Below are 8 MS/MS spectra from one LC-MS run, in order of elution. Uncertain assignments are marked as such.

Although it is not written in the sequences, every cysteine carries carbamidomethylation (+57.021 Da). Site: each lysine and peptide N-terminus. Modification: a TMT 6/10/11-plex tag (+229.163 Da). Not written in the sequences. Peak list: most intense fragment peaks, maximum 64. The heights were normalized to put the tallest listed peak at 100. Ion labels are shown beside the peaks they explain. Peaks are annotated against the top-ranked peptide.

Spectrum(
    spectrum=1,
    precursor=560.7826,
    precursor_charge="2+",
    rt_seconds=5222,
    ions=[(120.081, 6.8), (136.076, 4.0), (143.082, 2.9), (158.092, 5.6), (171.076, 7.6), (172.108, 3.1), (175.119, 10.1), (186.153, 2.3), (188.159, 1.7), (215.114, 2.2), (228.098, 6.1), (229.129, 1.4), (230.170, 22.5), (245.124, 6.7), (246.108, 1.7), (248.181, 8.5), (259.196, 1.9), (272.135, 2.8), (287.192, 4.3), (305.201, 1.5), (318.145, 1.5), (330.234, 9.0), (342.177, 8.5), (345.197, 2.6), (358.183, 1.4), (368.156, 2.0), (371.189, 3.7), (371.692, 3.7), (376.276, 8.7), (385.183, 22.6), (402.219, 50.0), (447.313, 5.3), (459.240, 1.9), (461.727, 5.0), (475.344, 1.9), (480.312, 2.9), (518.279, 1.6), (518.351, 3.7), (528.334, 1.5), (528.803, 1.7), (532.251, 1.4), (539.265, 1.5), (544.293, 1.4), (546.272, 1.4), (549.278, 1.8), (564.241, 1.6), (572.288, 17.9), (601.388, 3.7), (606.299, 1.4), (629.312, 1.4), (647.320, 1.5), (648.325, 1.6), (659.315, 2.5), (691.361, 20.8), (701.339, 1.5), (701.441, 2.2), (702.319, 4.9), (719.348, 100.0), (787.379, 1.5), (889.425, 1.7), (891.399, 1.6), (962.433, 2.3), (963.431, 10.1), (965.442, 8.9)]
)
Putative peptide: no peptide assigned

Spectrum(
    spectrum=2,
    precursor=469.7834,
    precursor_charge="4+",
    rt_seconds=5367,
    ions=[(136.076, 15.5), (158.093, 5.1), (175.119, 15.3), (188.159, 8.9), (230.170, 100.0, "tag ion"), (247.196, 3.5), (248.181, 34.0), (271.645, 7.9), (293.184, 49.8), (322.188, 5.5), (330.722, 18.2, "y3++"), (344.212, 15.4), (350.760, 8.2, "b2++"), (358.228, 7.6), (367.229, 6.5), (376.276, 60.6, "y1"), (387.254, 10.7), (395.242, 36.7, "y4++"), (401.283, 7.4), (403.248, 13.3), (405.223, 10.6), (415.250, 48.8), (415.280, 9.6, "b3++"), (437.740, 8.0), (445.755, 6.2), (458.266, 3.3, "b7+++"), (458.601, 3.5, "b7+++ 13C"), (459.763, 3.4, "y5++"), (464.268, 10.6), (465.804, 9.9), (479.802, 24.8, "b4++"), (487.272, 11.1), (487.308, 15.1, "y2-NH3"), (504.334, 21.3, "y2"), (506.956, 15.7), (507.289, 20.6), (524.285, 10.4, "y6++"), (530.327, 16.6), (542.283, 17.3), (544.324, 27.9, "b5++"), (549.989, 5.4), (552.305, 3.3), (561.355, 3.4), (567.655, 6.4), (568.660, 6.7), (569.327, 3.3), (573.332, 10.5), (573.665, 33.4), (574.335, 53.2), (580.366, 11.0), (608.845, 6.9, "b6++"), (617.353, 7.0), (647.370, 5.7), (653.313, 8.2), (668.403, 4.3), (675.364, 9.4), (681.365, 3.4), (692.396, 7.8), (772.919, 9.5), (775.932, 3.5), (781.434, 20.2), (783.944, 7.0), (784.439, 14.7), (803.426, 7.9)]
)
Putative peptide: LKEEEERQK
Probability correct: 98%
Lower-ranked matches: none found
Molecular formula: C73[13C]12H145N18[15N]3O25 | Bond coverage: 7 of 8 | Stretches of unproven order: L1-K2

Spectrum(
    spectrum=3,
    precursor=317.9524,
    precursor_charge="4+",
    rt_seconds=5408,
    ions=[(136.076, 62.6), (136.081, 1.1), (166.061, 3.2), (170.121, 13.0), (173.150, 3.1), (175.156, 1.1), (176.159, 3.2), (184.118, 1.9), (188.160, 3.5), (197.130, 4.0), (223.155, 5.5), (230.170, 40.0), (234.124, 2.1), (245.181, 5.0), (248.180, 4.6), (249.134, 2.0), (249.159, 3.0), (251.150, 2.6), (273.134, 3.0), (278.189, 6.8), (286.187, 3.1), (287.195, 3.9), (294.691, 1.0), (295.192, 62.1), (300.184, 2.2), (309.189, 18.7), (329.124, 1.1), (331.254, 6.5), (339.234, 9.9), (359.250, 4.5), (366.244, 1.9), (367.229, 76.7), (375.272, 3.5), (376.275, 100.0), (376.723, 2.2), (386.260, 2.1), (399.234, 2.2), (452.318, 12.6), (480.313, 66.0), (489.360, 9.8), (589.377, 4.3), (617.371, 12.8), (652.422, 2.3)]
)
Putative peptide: unassigned

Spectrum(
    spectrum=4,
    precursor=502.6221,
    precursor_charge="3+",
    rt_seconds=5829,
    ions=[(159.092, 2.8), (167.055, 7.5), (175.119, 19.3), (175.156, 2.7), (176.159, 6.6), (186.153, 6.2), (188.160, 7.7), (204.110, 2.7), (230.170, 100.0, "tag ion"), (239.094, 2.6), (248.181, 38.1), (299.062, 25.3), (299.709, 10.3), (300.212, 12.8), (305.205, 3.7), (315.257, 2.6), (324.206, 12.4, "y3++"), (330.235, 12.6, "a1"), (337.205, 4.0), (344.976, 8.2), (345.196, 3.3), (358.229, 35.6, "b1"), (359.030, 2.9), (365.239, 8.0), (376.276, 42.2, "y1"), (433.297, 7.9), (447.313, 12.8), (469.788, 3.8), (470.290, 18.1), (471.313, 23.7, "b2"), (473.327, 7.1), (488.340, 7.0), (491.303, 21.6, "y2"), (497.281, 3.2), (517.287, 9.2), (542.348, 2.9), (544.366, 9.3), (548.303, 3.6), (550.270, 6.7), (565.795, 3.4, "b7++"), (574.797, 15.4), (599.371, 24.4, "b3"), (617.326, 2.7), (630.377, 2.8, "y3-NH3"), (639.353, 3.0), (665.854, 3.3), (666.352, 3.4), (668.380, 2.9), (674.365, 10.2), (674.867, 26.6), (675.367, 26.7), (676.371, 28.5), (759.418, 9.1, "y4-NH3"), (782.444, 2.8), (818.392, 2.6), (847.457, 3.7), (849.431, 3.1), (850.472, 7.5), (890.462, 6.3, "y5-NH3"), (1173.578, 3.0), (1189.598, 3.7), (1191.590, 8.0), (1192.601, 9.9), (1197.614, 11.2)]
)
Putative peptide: QLQMERDK
Probability correct: 90%
Lower-ranked matches: none found
Molecular formula: C58[13C]8H114N16[15N]2O19S | Bond coverage: 6 of 7 | Stretches of unproven order: M4-E5

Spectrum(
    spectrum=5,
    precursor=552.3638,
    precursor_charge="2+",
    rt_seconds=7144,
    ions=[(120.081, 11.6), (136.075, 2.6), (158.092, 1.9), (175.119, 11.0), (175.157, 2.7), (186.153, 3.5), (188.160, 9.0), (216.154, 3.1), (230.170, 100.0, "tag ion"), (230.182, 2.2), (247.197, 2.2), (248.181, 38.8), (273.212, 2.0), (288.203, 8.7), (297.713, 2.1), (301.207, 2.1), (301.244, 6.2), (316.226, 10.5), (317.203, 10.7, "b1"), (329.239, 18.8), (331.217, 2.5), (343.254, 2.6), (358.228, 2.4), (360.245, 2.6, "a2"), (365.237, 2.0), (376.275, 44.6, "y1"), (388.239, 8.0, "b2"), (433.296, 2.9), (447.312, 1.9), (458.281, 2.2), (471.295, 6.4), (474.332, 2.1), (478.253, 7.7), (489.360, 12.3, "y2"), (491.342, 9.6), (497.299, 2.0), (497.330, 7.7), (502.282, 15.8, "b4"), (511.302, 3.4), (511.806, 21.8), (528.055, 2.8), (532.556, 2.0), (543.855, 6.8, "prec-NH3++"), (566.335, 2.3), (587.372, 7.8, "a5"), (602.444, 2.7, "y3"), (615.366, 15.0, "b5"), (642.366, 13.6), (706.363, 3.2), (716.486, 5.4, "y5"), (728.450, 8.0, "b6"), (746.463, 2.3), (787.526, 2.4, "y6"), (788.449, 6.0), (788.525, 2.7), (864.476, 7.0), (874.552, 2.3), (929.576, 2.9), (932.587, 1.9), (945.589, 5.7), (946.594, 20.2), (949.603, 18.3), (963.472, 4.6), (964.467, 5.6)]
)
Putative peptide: SAGGLLK
Probability correct: 20%
Lower-ranked matches: SAGLGLK, probability 10%
The peaks leave doubt about the order of one residue pair.

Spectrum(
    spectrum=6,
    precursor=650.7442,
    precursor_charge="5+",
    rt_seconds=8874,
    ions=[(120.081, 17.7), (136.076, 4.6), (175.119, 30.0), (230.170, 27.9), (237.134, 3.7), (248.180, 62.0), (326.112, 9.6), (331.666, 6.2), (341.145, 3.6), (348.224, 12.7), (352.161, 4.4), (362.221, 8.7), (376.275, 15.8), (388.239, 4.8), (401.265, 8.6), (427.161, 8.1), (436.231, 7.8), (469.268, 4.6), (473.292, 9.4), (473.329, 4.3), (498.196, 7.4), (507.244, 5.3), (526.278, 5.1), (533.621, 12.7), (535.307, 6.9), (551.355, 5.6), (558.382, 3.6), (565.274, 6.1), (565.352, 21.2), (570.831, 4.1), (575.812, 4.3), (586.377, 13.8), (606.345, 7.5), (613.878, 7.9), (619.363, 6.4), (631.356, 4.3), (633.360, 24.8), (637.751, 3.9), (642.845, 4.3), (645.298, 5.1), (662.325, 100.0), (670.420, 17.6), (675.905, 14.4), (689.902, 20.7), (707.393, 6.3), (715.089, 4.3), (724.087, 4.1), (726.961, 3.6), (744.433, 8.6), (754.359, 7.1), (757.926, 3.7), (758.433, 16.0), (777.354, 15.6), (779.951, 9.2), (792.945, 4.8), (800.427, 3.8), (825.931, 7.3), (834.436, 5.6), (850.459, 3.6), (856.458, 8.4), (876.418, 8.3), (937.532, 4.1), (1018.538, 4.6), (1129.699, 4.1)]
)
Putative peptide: no reliable match

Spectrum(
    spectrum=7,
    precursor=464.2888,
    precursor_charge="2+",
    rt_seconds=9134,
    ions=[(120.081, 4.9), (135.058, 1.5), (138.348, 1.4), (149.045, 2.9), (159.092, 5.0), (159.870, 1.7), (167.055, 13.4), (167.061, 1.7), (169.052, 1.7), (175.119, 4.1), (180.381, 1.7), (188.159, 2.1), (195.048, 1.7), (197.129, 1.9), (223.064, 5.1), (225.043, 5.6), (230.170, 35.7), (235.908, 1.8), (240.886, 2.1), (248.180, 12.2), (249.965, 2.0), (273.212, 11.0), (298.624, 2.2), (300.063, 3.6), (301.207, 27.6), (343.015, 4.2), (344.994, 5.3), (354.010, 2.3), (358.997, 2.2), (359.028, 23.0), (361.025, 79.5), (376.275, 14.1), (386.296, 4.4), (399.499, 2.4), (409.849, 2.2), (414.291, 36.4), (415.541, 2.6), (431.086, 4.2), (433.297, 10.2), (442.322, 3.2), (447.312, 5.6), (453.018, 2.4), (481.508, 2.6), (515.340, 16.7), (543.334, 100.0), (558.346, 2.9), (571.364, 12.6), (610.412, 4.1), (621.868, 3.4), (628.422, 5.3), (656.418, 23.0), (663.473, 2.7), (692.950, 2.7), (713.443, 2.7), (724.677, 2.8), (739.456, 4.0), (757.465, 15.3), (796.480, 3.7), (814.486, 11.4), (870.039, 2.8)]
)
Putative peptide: none found

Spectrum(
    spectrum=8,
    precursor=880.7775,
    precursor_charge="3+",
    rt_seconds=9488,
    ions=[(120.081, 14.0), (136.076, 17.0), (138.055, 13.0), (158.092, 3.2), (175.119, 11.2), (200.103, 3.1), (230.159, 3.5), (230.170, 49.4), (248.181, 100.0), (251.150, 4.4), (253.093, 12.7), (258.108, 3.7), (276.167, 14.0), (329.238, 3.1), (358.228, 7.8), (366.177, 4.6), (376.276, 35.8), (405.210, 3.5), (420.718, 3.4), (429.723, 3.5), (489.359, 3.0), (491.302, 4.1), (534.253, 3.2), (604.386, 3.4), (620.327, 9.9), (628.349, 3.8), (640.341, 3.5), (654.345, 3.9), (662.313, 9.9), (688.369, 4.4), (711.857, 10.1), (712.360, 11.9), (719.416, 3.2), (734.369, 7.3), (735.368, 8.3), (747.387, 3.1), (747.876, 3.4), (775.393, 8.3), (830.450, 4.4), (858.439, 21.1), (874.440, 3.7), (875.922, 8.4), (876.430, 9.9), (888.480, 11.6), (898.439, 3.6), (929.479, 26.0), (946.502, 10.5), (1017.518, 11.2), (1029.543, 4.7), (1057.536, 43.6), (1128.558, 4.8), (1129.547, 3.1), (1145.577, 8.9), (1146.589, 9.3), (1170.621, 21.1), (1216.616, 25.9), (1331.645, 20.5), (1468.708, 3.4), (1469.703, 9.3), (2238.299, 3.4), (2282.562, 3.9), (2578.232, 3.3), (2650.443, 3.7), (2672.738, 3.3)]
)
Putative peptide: not identified

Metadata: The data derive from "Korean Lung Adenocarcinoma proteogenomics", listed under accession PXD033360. The sample is from Homo sapiens. The sample: material: lung tissue; clinical group: never-smoker lung adenocarcinoma without EGFR or ALK alteration; extract: tryptic peptides, high-pH reversed-phase fraction, global proteome; fraction: 17. The enzyme used for digestion was trypsin. Instrument: Q Exactive, HCD.